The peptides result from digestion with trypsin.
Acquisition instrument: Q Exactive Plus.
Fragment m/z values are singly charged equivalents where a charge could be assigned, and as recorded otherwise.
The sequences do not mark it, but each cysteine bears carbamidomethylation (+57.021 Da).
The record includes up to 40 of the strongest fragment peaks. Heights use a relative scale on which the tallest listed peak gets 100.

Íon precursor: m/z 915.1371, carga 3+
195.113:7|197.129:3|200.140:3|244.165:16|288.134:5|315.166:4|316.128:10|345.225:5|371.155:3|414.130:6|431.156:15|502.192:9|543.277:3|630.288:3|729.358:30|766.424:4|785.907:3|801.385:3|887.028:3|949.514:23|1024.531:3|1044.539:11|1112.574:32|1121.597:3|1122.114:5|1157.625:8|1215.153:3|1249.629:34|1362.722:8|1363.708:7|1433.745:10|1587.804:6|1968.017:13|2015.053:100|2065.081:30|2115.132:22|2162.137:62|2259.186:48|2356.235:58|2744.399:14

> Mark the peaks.
197.129 internal-VP
200.140 internal-AK
288.134 a2
315.166 internal-DAK
316.128 b2
345.225 y3
431.156 b3
502.192 b4
630.288 b5
729.358 b6
785.907 y14++
949.514 y9
1112.574 y10
1121.597 y20++
1249.629 y11
1362.722 y12
1433.745 y13
2015.053 y18

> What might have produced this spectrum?
- WEDAKVPVFTHALHYGTAVFEGIR | confident, 99%

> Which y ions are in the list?
y3, y9, y10, y11, y12, y13, y14, y18 and y20.

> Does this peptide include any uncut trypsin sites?
The enzyme failed to cut after K5, giving a count of 1.

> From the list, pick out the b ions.
b2, b3, b4, b5 and b6.

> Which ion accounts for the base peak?
The m/z 2015.053 peak is y18, meaning the last 18 residues (PVFTHALHYGTAVFEGIR), charge 1+.